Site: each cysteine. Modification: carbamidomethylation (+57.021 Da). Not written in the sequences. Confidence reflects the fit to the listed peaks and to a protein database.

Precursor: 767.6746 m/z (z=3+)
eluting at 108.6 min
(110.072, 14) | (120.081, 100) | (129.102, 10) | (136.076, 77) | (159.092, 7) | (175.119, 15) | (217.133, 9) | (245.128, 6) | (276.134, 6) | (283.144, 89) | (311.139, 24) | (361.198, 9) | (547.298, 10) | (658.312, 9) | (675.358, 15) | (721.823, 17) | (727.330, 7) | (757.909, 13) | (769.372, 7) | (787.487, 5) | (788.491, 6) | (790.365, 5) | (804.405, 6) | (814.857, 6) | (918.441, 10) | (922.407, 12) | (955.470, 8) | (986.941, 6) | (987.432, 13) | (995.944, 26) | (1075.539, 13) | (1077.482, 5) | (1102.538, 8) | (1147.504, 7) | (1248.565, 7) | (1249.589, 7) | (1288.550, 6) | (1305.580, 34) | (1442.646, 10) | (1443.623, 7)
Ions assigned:
H immonium: 110.072
F immonium: 120.081
Y immonium: 136.076
W immonium: 159.092
y1+: 175.119
a2+: 283.144
b2+: 311.139
y2+: 361.198
y4+: 547.298
y5+: 675.358
y12++: 721.823
y6+: 804.405
y13++: 814.857
y7+: 918.441
y15++: 922.407
y16-H2O++: 986.941
y16-NH3++: 987.432
y16++: 995.944
y17++: 1077.482
y9+: 1147.504
y10+: 1248.565
y11-NH3+: 1288.550
y11+: 1305.580
y12+: 1442.646
First choice: FYFTNWHGTNDNEQSVWR (prob. 0.99)
Mods: none
Monoisotopic mass: 2300.0035 Da
Mass error: -0.7 ppm
Share of listed intensity explained: 81%
Cleavages seen: 14 of 17
Taxon: Mus musculus
Neutral mass: 2300.002 Da
Order not shown by the fragments: T4-N5, N10-D11, S15-V16

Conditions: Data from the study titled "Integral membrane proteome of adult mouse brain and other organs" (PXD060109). Origin (species): Mus musculus. Conditions of this sample: genotype: wild type; material: spleen; extract: integral membrane fraction (carbonate-extracted); time: adult. Proteolysis was carried out with trypsin.